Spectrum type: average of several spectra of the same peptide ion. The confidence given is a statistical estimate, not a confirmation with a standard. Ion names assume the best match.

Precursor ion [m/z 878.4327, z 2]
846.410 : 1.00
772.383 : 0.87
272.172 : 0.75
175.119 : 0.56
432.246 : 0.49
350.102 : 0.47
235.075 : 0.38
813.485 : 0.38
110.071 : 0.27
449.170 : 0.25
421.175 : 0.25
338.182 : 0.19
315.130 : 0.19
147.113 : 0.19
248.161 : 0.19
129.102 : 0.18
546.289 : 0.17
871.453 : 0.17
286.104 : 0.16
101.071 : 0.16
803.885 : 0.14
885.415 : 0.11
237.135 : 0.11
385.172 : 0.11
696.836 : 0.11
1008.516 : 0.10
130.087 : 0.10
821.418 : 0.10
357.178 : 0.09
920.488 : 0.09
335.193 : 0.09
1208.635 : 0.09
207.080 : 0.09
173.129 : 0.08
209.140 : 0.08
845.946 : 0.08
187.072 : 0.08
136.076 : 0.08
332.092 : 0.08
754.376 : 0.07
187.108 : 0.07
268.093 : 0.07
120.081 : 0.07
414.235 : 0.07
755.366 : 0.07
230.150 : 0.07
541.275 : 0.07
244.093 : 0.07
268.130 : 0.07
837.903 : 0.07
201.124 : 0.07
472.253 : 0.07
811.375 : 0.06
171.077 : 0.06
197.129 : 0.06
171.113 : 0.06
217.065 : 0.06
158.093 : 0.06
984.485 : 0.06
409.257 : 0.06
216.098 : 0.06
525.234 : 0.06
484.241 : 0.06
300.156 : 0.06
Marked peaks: 147.113 [y1 +K] | 248.161 [y2 +T] | 335.193 [y3 +S] | 432.246 [y4 +P] | 546.289 [y5 +N] | 772.383 [y7 +PE] | 871.453 [y8 +V] | 1008.516 [y9 +H] | 1208.635 [y11 +SL] | 235.075 [b2 +M[Oxidation]S] | 350.102 [b3 +D] | 449.170 [b4 +V] | 885.415 [b8] | 984.485 [b9 +V] | 541.275 [b10(2+) +P] | 129.102 [y1-18] | 130.087 [y1-17] | 230.150 [y2-18] | 414.235 [y4-18] | 754.376 [y7-18] | 755.366 [y7-17] | 171.077 [b2-64] | 217.065 [b2-18] | 286.104 [b3-64] | 332.092 [b3-18] | 385.172 [b4-64] | 484.241 [b5-64] | 821.418 [b8-64] | 920.488 [b9-64] | 207.080 [a2] | 421.175 [a4] | 173.129 [internal SL-28] | 187.108 [internal VS] | 197.129 [internal VP] | 201.124 [internal SL] | 209.140 [internal HV-28] | 216.098 [internal EN-28] | 237.135 [internal HV] | 244.093 [internal EN] | 338.182 [internal SLH] | 525.234 [internal PENPS] | 110.071 [H immonium]
Peptide call: M[Oxidation]SDVVSLHVPENPSTK, 99%
PTMs: oxidation on M1; Elemental formula: C74H122N20O27S; Monoisotopic mass: 1754.8509 Da; Bond coverage: 13 of 15; Protein's organism: Escherichia coli; Order taken from the database: M1-S2, S6-L7

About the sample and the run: Sample species: Escherichia coli. Fragmentation used: HCD.